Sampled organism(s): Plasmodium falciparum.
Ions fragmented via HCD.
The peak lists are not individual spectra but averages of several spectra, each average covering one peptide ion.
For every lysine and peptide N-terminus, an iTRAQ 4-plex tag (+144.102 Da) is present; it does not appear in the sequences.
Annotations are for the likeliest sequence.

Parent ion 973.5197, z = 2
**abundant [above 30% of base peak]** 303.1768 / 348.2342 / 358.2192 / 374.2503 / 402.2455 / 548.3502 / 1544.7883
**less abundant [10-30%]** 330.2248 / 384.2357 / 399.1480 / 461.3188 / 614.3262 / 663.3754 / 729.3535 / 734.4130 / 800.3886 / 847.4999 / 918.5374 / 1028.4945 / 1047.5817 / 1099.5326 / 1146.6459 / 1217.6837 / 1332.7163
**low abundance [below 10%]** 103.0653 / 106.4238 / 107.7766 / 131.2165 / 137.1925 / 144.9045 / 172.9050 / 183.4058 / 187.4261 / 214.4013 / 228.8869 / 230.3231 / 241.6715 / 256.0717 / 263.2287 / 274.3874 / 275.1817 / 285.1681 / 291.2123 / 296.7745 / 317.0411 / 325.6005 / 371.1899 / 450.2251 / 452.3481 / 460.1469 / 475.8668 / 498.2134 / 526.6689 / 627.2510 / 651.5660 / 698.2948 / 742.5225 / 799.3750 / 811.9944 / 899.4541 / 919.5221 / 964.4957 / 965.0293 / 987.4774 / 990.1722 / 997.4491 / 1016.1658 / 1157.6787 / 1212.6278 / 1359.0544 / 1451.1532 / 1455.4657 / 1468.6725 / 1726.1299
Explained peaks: 291.2123 -> y1+, 348.2342 -> y2+, 461.3188 -> y3+, 548.3502 -> y4+, 663.3754 -> y5+, 734.4130 -> y6+, 847.4999 -> y7+, 918.5374 -> y8+, 1047.5817 -> y9+, 1146.6459 -> y10+, 1217.6837 -> y11+, 1332.7163 -> y12+, 1544.7883 -> y14+, 303.1768 -> b2+, 402.2455 -> b3+, 614.3262 -> b5+, 729.3535 -> b6+, 800.3886 -> b7+, 899.4541 -> b8+, 1028.4945 -> b9+, 1099.5326 -> b10+, 1212.6278 -> b11+, 330.2248 -> y2-H2O+, 285.1681 -> b2-H2O+, 384.2357 -> b3-H2O+, 275.1817 -> a2+, 374.2503 -> a3+, 964.4957 -> prec-H2O++, 371.1899 -> internal-AVEA, 399.1480 -> internal-PDDA, 498.2134 -> internal-PDDAV, 627.2510 -> internal-PDDAVE
Hits: {"GTVPDDAVEALADSLGK": "99%"}
Modified residues: only the fixed ones
Calculated mass: 1945.0248 Da
Explained intensity: 75%